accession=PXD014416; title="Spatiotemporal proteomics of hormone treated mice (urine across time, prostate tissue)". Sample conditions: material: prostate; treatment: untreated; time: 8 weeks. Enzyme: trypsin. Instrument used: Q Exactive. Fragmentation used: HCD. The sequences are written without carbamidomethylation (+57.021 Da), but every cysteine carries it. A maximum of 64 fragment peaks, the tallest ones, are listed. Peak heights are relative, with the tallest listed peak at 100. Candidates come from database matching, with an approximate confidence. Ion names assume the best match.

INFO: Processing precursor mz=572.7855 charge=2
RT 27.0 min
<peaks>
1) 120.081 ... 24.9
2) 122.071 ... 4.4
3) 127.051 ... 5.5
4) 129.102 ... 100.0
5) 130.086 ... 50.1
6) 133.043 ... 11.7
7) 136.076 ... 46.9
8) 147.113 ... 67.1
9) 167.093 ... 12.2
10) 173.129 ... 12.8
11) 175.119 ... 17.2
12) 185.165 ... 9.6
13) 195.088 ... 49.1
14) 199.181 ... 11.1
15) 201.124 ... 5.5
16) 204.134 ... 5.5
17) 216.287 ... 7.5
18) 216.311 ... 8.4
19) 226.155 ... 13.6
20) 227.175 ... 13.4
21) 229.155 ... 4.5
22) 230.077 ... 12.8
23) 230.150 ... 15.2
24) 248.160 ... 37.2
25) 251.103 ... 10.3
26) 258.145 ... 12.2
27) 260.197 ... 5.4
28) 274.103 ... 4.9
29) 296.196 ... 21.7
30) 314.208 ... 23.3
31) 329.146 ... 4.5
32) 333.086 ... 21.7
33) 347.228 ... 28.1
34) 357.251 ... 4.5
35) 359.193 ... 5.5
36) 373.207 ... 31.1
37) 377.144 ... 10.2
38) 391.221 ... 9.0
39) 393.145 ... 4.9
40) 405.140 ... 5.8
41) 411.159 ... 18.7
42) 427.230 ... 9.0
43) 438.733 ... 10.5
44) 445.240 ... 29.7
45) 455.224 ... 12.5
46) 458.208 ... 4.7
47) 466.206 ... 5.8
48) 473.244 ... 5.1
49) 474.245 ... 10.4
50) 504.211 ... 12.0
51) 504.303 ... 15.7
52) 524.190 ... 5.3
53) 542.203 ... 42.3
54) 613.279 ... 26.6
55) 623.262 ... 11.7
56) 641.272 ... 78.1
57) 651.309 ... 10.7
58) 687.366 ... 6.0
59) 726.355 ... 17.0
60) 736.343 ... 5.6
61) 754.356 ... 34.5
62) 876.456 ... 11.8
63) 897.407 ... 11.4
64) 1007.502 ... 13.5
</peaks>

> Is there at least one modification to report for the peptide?
Yes, this peptide carries methylation on E8.

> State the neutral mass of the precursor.
The calculation (m/z − 1.00728) × 2 returns 1143.556 Da.

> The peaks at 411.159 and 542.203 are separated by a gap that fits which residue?
Between the peaks lies a gap of 131.044, matching methionine (M), for which the residue mass is 131.040.

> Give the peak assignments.
147.113 -> y1 +K, 248.160 -> y2 +T, 391.221 -> y3 +E(me), 504.303 -> y4 +I, 1007.502 -> y9, 195.088 -> b2 +HG, 411.159 -> b4 +TD, 542.203 -> b5 +M, 641.272 -> b6 +V, 754.356 -> b7 +I, 897.407 -> b8 +E(me), 129.102 -> y1-H2O, 130.086 -> y1-NH3, 230.150 -> y2-H2O, 373.207 -> y3-H2O, 359.193 -> y6-NH3++, 524.190 -> b5-H2O, 623.262 -> b6-H2O, 736.343 -> b7-H2O, 167.093 -> a2, 613.279 -> a6, 274.103 -> GTD internal

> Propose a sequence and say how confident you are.
HGTDMVIE(me)TK
ID confidence: 90%